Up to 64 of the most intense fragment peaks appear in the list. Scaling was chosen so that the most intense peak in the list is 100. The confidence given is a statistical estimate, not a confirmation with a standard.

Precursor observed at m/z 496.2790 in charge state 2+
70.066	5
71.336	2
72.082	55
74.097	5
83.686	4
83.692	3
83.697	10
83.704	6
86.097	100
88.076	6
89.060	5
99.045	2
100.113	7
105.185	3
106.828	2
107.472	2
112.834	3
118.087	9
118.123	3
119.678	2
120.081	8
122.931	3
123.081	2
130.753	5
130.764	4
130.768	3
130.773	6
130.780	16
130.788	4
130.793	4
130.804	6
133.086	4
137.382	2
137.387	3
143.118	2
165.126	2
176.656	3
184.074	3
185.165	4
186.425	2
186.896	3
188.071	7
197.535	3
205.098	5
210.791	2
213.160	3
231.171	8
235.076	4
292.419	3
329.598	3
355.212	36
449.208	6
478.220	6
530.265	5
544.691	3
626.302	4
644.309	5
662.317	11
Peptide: SM(+15.99)TLVNVLV
How sure: 0.95
Theoretical neutral mass: 990.5420 Da
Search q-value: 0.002
Source protein: Armadillo repeat-containing protein 8 (ARMC8, Q8IUR7)
Location: 223-231
Species: Homo sapiens
Observed mass: 990.543 Da
Residues whose order the peaks leave open: S1-M2, T3-L4, V5-N6
Annotated peaks: 72.082 is imm(V); 86.097 is imm(L/I); 118.087 is y1; 213.160 is y2-H2O; 231.171 is y2; 235.076 is b2; 449.208 is b4; 530.265 is b5-H2O; 644.309 is b6-H2O; 662.317 is b6

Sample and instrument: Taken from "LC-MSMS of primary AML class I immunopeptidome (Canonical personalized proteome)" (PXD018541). Species of origin: Homo sapiens. Experimental condition: material: leukemic blasts; clinical group: acute myeloid leukemia; extract: MHC class I peptides. Sample preparation did not include digestion with a protease. Note that the instrument was Q Exactive HF.